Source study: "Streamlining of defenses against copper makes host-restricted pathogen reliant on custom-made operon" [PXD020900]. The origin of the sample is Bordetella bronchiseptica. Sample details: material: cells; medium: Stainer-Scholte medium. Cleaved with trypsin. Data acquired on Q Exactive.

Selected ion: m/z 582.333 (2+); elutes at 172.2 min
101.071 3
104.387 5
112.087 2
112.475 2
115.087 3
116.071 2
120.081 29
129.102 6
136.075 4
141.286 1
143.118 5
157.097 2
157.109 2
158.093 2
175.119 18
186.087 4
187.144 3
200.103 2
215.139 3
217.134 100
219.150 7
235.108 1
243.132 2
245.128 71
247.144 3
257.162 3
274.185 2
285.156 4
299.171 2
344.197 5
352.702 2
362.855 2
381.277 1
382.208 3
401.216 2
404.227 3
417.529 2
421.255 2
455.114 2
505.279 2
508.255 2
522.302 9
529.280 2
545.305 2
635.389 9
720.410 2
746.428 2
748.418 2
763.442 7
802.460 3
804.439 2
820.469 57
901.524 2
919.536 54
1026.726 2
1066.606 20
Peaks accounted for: 101.071 -> Imm-Q, 112.087 -> Imm-R-NH3, 120.081 -> Imm-F, 129.102 -> int VG-CO, 157.097 -> int VG, 157.109 -> y1-H2O, 158.093 -> y1-NH3, 175.119 -> y1, 186.087 -> int GQ, 187.144 -> int LT-CO, 215.139 -> int LT, 217.134 -> a2, 219.150 -> int FV-CO, 245.128 -> b2, 247.144 -> int FV, 257.162 -> y2-NH3, 274.185 -> y2, 285.156 -> int VGQ, 299.171 -> int GQL, 344.197 -> b3, 401.216 -> b4, 404.227 -> y3-NH3, 421.255 -> y3, 505.279 -> y4-NH3, 522.302 -> y4, 529.280 -> b5, 635.389 -> y5, 746.428 -> y6-NH3, 763.442 -> y6, 802.460 -> y7-H2O, 820.469 -> y7, 901.524 -> y8-H2O, 919.536 -> y8, 1066.606 -> y9
Plausible peptides:
- PFVGQLTFVR | 99%
Mods: none; Chemical formula: C56H86N14O13; Calculated monoisotopic mass: 1162.6499 Da; Share of listed intensity explained: 90%; Bond coverage: 9 of 9; Source protein: Elongation factor G 1 (fusA1, Q7WRC7); Taxon: Bordetella bronchiseptica; Neutral mass: 1162.651 Da; Termini: one end was not made by the enzyme; Residues the ladder does not order: none